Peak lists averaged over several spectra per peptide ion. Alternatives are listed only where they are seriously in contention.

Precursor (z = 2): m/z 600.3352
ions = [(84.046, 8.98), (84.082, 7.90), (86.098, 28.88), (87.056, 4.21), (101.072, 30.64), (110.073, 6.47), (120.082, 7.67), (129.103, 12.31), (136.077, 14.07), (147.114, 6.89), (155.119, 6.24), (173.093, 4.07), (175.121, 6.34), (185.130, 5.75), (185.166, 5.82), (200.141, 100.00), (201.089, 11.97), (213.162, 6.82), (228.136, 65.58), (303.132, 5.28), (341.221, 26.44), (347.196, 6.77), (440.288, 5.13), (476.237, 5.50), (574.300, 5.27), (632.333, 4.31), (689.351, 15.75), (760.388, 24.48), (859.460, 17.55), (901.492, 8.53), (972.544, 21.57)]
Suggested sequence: [+57.0215]-AVLVAGGVEAEK (very strong)
PTMs: carbamidomethylation on the N-terminus
Elemental formula: C52H90N14O18
Share of listed intensity explained: 86%
Protein match: DNA-directed RNA polymerase subunit beta (rpoB, P0A8V2)
Protein's organism: Escherichia coli
Order taken from the database: A1-V2, G7-V8, A10-E11
Labelled peaks: a2+ 200.141 | b2+ 228.136 | a1+ 101.072 | Imm-L/I 86.098 | b3+ 341.221 | y8+ 760.388 | y10+ 972.544 | y9+ 859.460 | y7+ 689.351 | y1-H2O+ 129.103 | internal EA 201.089 | Imm-E-H2O 84.046 | Imm-K-NH3 84.082 | y1+ 147.114 | internal VL 213.162 | y3+ 347.196 | internal VL-CO 185.166 | y4+ 476.237 | b4+ 440.288 | y6+ 632.333 | internal EA-CO 173.093

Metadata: The sample under study is from Escherichia coli. Precursors were fragmented using HCD.